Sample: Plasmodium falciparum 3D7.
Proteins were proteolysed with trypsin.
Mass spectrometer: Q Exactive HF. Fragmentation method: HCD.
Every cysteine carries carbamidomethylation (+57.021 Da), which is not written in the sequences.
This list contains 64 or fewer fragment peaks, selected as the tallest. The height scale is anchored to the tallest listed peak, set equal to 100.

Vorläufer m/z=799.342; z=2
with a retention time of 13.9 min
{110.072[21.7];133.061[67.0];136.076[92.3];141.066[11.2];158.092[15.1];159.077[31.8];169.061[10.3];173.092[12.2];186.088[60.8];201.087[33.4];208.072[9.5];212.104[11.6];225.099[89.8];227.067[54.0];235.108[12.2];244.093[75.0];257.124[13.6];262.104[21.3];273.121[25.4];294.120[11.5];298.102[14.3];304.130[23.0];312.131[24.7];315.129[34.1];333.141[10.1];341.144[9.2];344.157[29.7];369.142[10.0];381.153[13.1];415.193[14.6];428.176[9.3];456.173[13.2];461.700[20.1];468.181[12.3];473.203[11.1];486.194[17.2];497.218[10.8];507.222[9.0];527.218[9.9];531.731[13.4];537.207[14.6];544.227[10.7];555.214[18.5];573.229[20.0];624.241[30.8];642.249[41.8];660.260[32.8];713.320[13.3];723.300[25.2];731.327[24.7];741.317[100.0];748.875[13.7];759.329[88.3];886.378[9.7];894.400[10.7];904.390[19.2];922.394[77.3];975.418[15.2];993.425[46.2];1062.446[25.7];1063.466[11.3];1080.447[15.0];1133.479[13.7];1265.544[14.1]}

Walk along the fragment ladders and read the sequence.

For precursor m/z 799.342 and charge 2+: neutral mass 1596.669 Da.

y-ion series, C-terminus onward, starting at 19.018 (water plus a proton):
y1 133.061: +114.043 = N
y2 262.104: +129.043 = E
y3 333.141: +71.037 = A
Subtracting the last y ion from MH+: 1264.54 = residues left unassigned

b-ion ladder, read starting at the N-terminus, from a single proton (1.007):
b2 225.099: +224.092 = a gap (could be H + S, in either order)
b3 312.131: +87.032 = S
b5 486.194: +174.063 = perhaps S + S
b6 573.229: +87.035 = S
b7 660.260: +87.031 = S
b8 759.329: +99.069 = V
b9 922.394: +163.065 = Y
b10 993.425: +71.031 = A
b 1265.544: +272.119 = residues left unassigned
From the last b ion up to MH+ less water: 314.12 = a gap (could be Q + W, in either order)

Result: [gap 224.092]S[gap 174.063]SSVYA[gap 272.119]AEN, incomplete where a mass is shown.

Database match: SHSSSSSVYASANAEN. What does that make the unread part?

224.092 = SH (calculated 224.091)
174.063 = SS (calculated 174.064)
272.119 = SAN (calculated 272.112)
Total: 1596.665 Da calculated, 1596.669 Da from the precursor.

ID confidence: near certain, 99%
Peak labels: Imm-H (110.072), y1 (133.061), Imm-Y (136.076), internal AS-H2O (141.066), internal AN-CO (158.092), internal AS (159.077), internal AE-CO (173.092), internal AN (186.088), internal AE (201.087), b2 (225.099), internal YA (235.108), y2-H2O (244.093), internal ANA (257.124), y2 (262.104), internal SAN (273.121), b3-H2O (294.120), b3 (312.131), y3-H2O (315.129), y3 (333.141), internal ASAN (344.157), b4-H2O (381.153), b9(2+) (461.700), b5-H2O (468.181), b5 (486.194), b10(2+) (497.218), b11-H2O(2+) (531.731), b6-H2O (555.214), b6 (573.229), b7-H2O (642.249), b7 (660.260), b8-H2O (741.317), b8 (759.329), a9 (894.400), b9-H2O (904.390), b9 (922.394), b10-H2O (975.418), b10 (993.425), b11-H2O (1062.446), b12-H2O (1133.479), b13 (1265.544)